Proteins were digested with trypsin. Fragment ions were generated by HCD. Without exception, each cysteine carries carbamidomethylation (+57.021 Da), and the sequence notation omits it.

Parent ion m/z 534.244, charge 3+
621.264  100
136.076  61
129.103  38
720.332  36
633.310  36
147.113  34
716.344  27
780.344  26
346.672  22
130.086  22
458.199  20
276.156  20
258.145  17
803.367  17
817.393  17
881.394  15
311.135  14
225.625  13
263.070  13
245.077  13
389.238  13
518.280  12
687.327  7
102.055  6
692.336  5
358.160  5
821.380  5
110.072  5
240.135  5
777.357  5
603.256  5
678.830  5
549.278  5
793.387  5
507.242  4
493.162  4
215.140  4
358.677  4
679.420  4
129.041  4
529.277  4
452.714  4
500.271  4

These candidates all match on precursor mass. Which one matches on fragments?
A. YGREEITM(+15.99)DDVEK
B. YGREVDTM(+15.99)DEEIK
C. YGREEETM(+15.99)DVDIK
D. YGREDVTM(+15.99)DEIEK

It's D: YGREDVTM(+15.99)DEIEK. Matched b and y ions by option: 2 for A, 8 for B, 1 for C and 11 for D.

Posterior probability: 99%
Fragment matches: {"102.055": "immonium E", "129.103": "y1-H2O", "130.086": "y1-NH3", "136.076": "immonium Y", "147.113": "y1", "245.077": "int ED", "258.145": "y2-H2O", "263.070": "int M(+15.99)D", "276.156": "y2", "311.135": "b5++", "358.160": "int DEI", "389.238": "y3", "458.199": "int GRED", "493.162": "int TM(+15.99)DE", "500.271": "y4-H2O", "518.280": "y4", "603.256": "b5-H2O", "621.264": "b5", "633.310": "y5", "692.336": "a6", "716.344": "y6-CH4SO", "720.332": "b6", "780.344": "y6", "793.387": "a7", "803.367": "b7-H2O", "817.393": "y7-CH4SO", "821.380": "b7", "881.394": "y7"}